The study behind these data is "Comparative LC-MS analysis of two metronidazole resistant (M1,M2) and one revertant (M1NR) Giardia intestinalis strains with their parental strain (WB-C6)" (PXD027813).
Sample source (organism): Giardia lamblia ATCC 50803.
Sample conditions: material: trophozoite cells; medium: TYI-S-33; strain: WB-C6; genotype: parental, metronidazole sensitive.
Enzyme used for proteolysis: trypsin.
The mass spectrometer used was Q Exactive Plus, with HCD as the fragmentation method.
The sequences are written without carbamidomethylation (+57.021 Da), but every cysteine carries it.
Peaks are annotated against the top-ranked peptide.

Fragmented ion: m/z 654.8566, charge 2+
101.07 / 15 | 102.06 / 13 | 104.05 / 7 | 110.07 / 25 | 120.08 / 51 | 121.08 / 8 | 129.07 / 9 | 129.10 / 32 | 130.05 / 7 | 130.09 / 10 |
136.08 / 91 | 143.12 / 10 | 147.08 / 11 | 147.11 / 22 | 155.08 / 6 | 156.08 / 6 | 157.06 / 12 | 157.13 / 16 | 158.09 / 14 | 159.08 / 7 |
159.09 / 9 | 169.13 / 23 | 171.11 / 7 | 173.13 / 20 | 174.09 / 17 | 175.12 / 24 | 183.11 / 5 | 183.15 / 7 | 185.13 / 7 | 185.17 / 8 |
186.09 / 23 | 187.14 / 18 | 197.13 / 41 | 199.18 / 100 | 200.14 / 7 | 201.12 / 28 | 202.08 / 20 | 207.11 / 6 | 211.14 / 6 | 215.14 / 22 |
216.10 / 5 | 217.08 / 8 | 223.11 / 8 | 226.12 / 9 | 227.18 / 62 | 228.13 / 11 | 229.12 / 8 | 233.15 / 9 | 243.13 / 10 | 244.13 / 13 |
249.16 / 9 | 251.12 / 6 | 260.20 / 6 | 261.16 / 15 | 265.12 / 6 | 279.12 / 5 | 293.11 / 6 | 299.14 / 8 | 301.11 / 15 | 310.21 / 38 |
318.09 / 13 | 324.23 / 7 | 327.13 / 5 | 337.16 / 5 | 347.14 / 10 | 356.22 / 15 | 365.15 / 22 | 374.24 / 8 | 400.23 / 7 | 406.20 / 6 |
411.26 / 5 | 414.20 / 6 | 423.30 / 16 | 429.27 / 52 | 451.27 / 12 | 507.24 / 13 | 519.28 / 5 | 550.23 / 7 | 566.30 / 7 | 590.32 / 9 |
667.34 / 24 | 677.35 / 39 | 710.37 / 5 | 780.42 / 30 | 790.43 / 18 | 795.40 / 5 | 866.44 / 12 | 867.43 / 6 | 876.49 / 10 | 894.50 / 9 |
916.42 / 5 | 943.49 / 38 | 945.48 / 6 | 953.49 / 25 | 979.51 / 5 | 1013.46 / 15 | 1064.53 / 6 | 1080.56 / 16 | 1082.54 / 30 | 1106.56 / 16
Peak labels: 147.11 y1 +K | 261.16 y2 +N | 374.24 y3 +L | 590.32 y5 +SE | 677.35 y6 +S | 790.43 y7 +I | 953.49 y8 +Y | 1082.54 y9 +E | 227.18 b2 +LL | 356.22 b3 +E | 519.28 b4 +Y | 129.10 y1-H2O | 130.09 y1-NH3 | 244.13 y2-NH3 | 1064.53 y9-H2O | 199.18 a2 | 406.20 internal LEY | 102.06 imm(E) | 136.08 imm(Y)
Proposed peptide: LLEYISSELNK (0.50) or LLEYLSSELNK (0.50)
Leucine and isoleucine cannot be told apart here.
Neutral mass: 1307.699 Da